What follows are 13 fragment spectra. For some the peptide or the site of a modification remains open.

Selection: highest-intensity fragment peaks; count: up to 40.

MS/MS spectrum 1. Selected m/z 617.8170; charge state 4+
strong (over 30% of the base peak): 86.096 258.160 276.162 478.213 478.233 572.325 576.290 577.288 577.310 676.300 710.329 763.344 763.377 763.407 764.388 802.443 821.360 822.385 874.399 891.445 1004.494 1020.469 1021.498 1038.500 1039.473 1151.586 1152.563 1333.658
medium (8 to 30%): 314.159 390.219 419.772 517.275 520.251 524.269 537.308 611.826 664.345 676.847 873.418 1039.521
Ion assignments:
| m/z | ion |
|---|---|
| 478.21 | y4+ |
| 577.29 | y5+ +V |
| 763.38 | y6+ +W |
| 1004.49 | y8+ +IQ |
| 710.33 | b6+ |
| 1039.52 | b18++ |
| 873.42 | y7-H2O+ |
| 874.40 | y7-NH3+ |
| 821.36 | b7-H2O+ |
| 1020.47 | b9-H2O+ |
| 1152.56 | b20-H2O++ |
| 86.10 | immonium L/I |
Shortlist:
#1 ESVAHWEAQIAEIIQWVSDEK	0.90
PTMs: none
Elemental formula: C111H166N28O36
Theoretical neutral mass: 2467.2020 Da
Mass error: +14.9 ppm
Cleavages seen: 6 of 20

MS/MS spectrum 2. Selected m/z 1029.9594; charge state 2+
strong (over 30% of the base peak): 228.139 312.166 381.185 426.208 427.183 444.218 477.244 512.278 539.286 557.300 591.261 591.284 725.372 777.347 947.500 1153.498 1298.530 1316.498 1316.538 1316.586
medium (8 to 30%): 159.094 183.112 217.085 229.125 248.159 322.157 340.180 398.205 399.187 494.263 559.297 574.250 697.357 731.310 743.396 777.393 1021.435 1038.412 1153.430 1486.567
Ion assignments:
| m/z | ion |
|---|---|
| 248.16 | y2+ +TK |
| 477.24 | y4+ +ND |
| 591.28 | y5+ +N |
| 777.35 | y6+ +W |
| 1038.41 | y8+ +C[+57.0215]T |
| 1316.54 | y10+ +YD |
| 217.09 | b2+ +ES |
| 444.22 | b4+ +LN |
| 557.30 | b5+ +L |
| 743.40 | b6+ +W |
| 574.25 | y5-NH3+ |
| 1298.53 | y10-H2O+ |
| 426.21 | b4-H2O+ |
| 427.18 | b4-NH3+ |
| 539.29 | b5-H2O+ |
| 725.37 | b6-H2O+ |
| 1021.44 | precursor-NH3++ |
| 159.09 | immonium W |
Shortlist:
#1 ESLNLWYDC[+57.0215]TWNNDTK	0.90
PTMs: carbamidomethylation on C9
Elemental formula: C90H127N23O31S
Theoretical neutral mass: 2057.8789 Da
Mass error: +12.3 ppm
Cleavages seen: 9 of 15

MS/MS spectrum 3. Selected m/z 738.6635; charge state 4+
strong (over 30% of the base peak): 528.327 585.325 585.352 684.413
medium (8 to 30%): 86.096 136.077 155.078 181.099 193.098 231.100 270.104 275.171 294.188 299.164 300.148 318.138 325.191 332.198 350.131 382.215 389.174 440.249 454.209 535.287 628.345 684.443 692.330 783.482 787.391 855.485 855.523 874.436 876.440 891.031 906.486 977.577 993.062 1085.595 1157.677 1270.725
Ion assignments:
| m/z | ion |
|---|---|
| 275.17 | y3+ +AGK |
| 332.20 | y4+ +G |
| 528.33 | y6+ +PV |
| 585.33 | y7+ +G |
| 684.41 | y8+ +V |
| 783.48 | y9+ +V |
| 977.58 | y20++ |
| 389.17 | b4+ |
| 270.10 | b3-H2O+ |
| 325.19 | PVGA internal |
| 382.22 | PVGAG internal |
| 86.10 | immonium L/I |
Shortlist:
#1 ASETPTLQGLSFTVRPGELLAVVGPVGAGK	0.60

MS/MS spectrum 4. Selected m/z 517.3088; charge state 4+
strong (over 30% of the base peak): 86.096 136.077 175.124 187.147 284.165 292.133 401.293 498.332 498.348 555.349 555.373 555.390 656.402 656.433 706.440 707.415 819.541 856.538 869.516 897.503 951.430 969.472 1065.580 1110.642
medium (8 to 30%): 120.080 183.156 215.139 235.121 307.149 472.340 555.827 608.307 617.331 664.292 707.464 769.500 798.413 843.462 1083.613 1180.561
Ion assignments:
| m/z | ion |
|---|---|
| 401.29 | y3+ +LIR |
| 498.33 | y4+ +P |
| 656.40 | y6+ +TG |
| 769.50 | y7+ +I |
| 856.54 | y8+ +S |
| 215.14 | b2+ +LT |
| 284.17 | b3-H2O+ |
| 187.15 | a2+ |
| 86.10 | immonium L/I |
Shortlist:
#1 LTSADALRPSVVSITGPLIR	0.90
PTMs: none
Elemental formula: C91H160N26O28
Theoretical neutral mass: 2065.1895 Da
Mass error: +8.0 ppm
Cleavages seen: 6 of 19

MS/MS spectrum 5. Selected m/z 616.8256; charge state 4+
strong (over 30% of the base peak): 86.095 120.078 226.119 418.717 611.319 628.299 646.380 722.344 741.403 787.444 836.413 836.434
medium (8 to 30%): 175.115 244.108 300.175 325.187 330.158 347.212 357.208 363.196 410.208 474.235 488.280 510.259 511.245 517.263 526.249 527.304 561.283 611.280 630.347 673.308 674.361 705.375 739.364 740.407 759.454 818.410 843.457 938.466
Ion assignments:
| m/z | ion |
|---|---|
| 510.26 | y4+ |
| 739.36 | y6+ +QT |
| 836.41 | y7+ +P |
| 418.72 | y7++ |
| 300.18 | b2+ +IW |
| 527.30 | b5+ +GLG |
| 674.36 | b6+ +F |
| 787.44 | b7+ +L |
| 722.34 | y6-NH3+ |
| 818.41 | y7-H2O+ |
| 517.26 | y9-NH3++ |
| 759.45 | a7+ |
| 325.19 | PQV internal |
| 474.24 | PQTF internal |
| 628.30 | PQVSTD internal |
| 86.10 | immonium L/I |
Shortlist:
#1 IWGLGFLPQVSTDLTPQTFSEK	0.90
PTMs: none
Elemental formula: C115H174N26O34
Theoretical neutral mass: 2463.2686 Da
Mass error: +1.9 ppm
Cleavages seen: 7 of 21

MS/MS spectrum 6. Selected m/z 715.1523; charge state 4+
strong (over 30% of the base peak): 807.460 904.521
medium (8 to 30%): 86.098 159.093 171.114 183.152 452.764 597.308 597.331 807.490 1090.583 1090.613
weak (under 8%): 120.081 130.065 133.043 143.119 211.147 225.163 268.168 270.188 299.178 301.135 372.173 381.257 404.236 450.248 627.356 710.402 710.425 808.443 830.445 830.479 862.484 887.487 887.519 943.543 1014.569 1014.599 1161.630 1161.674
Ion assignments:
| m/z | ion |
|---|---|
| 450.25 | y4+ |
| 597.31 | y5+ +F |
| 710.40 | y6+ +I |
| 807.46 | y7+ +P |
| 404.24 | y7++ |
| 904.52 | y8+ +P |
| 452.76 | y8++ |
| 1090.58 | y9+ +W |
| 1161.63 | y10+ +A |
| 171.11 | b2+ +AV |
| 270.19 | b3+ +V |
| 887.49 | y8-NH3+ |
| 143.12 | a2+ |
| 183.15 | PL-CO internal |
| 211.15 | PL internal |
| 268.17 | PLG internal |
| 301.14 | NW internal |
| 86.10 | immonium L/I |
| 120.08 | immonium F |
| 159.09 | immonium W |
Shortlist:
#1 AVVPLGLYTGQLALNWAWPPIFFGAR	0.90
PTMs: none
Elemental formula: C141H205N33O31
Theoretical neutral mass: 2856.5479 Da
Mass error: +11.2 ppm
Cleavages seen: 9 of 25

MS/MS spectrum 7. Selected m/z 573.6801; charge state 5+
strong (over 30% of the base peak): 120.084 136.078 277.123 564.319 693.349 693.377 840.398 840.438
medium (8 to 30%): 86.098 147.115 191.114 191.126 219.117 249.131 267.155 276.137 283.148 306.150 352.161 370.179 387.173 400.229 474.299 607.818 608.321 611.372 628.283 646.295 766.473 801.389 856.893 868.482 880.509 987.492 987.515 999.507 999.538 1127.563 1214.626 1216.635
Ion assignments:
| m/z | ion |
|---|---|
| 474.30 | y4+ |
| 611.37 | y5+ +H |
| 868.48 | y7+ +QE |
| 999.51 | y8+ +M |
| 1127.56 | y9+ +Q |
| 1214.63 | y10+ +S |
| 607.82 | y10++ |
| 801.39 | y13++ +YSH |
| 277.12 | b2+ +FE |
| 646.30 | b6+ |
| 856.89 | y14-NH3++ |
| 628.28 | b6-H2O+ |
| 249.13 | a2+ |
| 370.18 | PGQS internal |
| 86.10 | immonium L/I |
| 120.08 | immonium F |
| 136.08 | immonium Y |
| 608.32 | y10++ iso1 |
Shortlist:
#1 FEPGQSYAGVVQYSHSQMQEHVSLR	0.90
PTMs: none
Elemental formula: C125H186N36O40S
Theoretical neutral mass: 2863.3348 Da
Mass error: +10.2 ppm
Cleavages seen: 9 of 24

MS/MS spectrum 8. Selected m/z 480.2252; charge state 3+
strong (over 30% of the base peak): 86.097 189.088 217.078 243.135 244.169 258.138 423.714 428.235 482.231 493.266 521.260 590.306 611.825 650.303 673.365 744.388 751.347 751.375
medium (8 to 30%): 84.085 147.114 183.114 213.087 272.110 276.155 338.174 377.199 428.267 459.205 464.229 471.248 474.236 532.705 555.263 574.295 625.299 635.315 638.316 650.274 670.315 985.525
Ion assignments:
| m/z | ion |
|---|---|
| 147.11 | y1+ +K |
| 276.16 | y2+ +E |
| 377.20 | y3+ +T |
| 464.23 | y4+ +S |
| 521.26 | y5+ +G |
| 650.30 | y6+ +E |
| 751.35 | y7+ +T |
| 217.08 | b2+ +SE |
| 459.21 | b4+ +IE |
| 670.32 | b6-H2O+ |
| 189.09 | a2+ |
| 86.10 | immonium L/I |
Shortlist:
#1 SEIETQTEGSTEK	0.90
PTMs: none
Elemental formula: C57H95N15O28
Theoretical neutral mass: 1437.6471 Da
Mass error: +4.6 ppm
Cleavages seen: 9 of 12

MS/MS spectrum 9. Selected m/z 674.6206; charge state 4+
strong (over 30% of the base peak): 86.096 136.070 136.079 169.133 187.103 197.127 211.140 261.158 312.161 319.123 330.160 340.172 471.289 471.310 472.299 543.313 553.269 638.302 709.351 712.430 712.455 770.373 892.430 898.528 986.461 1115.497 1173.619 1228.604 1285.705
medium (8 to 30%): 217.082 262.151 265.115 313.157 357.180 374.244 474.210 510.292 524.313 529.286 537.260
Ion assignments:
| m/z | ion |
|---|---|
| 261.16 | y3+ +GGK |
| 374.24 | y4+ +L |
| 471.29 | y5+ +P |
| 712.43 | y8+ +GAL |
| 898.53 | y9+ +W |
| 217.08 | b2+ +ES |
| 330.16 | b3+ +L |
| 312.16 | b3-H2O+ |
| 524.31 | b5-H2O+ |
| 86.10 | immonium L/I |
Shortlist:
#1 ESLVLPIYEGIPVLNC[+57.0215]WGALPLGGK	0.90
PTMs: carbamidomethylation on C16
Elemental formula: C126H199N29O34S
Theoretical neutral mass: 2694.4455 Da
Mass error: +2.9 ppm
Cleavages seen: 7 of 24

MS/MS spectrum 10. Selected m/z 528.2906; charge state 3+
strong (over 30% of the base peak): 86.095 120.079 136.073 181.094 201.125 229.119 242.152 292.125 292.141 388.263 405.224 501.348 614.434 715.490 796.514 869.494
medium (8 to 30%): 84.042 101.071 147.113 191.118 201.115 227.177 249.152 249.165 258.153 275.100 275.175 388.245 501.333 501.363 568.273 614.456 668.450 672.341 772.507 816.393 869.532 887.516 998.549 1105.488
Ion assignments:
| m/z | ion |
|---|---|
| 147.11 | y1+ +K |
| 275.18 | y2+ +Q |
| 501.33 | y4+ +LI |
| 614.43 | y5+ +L |
| 772.51 | y7+ +GT |
| 887.52 | y8+ +D |
| 292.13 | b2+ +YQ |
| 568.27 | b4+ +IY |
| 869.49 | y8-H2O+ |
| 998.55 | y9-NH3+ |
| 275.10 | b2-NH3+ |
| 86.10 | immonium L/I |
| 101.07 | immonium Q |
| 136.07 | immonium Y |
Shortlist:
#1 YQIYQDGTLLIQK	0.99
PTMs: none
Elemental formula: C73H115N17O22
Theoretical neutral mass: 1581.8403 Da
Mass error: +6.1 ppm
Cleavages seen: 8 of 12

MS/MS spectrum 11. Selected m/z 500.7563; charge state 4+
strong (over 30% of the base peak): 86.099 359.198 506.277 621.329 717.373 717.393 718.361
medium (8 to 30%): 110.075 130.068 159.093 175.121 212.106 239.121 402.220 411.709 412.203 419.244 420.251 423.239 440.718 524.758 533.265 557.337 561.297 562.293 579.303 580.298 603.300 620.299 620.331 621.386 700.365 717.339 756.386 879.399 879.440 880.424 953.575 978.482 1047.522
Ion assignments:
| m/z | ion |
|---|---|
| 411.71 | y9++ |
| 879.40 | y10+ +G |
| 978.48 | y11+ +V |
| 621.33 | b6+ |
| 603.30 | y6-H2O+ |
| 717.34 | y8-H2O+ |
| 86.10 | immonium L/I |
Shortlist:
#1 SISFSVGASSVVGSGGSSDKGK	0.60

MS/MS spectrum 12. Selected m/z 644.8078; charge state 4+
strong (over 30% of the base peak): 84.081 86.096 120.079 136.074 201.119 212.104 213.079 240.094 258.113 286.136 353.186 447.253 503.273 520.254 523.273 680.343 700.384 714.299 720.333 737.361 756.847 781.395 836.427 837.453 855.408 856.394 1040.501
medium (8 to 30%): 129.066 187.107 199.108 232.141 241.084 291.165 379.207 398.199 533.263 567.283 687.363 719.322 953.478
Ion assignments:
| m/z | ion |
|---|---|
| 232.14 | y2+ +GR |
| 379.21 | y3+ +F |
| 720.33 | y13++ |
| 680.34 | b6+ |
| 953.48 | b8+ +C[+57.0215]L |
| 1040.50 | b9+ +S |
| 756.85 | b13++ |
| 86.10 | immonium L/I |
| 120.08 | immonium F |
Shortlist:
#1 RHGESIC[+57.0215]LSPC[+57.0215]NTLAAVTDDFGR	0.90
PTMs: carbamidomethylation on C7 and carbamidomethylation on C11
Elemental formula: C106H170N34O37S2
Theoretical neutral mass: 2575.1908 Da
Mass error: +4.4 ppm
Cleavages seen: 7 of 22

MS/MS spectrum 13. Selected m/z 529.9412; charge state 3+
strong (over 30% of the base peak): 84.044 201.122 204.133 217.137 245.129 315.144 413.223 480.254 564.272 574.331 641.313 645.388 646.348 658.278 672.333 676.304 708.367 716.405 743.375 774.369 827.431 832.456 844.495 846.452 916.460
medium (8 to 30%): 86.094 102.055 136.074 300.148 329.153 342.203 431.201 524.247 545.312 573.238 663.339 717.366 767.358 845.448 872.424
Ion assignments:
| m/z | ion |
|---|---|
| 204.13 | y2+ +GK |
| 716.41 | y7+ |
| 845.45 | y8+ +E |
| 916.46 | y9+ +A |
| 245.13 | b2+ +ML |
| 672.33 | b6+ |
| 743.38 | b7+ +A |
| 872.42 | b8+ +E |
| 827.43 | y8-H2O+ |
| 663.34 | y13-H2O++ |
| 217.14 | a2+ |
| 342.20 | LID internal |
| 84.04 | immonium E-H2O |
| 86.09 | immonium L/I |
| 102.06 | immonium E |
Shortlist:
#1 MLIDAQAEAAEQLGK	0.90
PTMs: none
Elemental formula: C67H114N18O24S
Theoretical neutral mass: 1586.7974 Da
Mass error: +2.7 ppm
Cleavages seen: 5 of 14

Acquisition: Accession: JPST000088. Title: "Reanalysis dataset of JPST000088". Species: Homo sapiens. Raw data were re-searched with three search engines and a combined score under target-decoy FDR control. Runs are repeated analyses of the same fibroblast line, with no experimental groups. Peptides were generated by digestion with trypsin. Measurements were performed with TripleTOF 5600 as the instrument.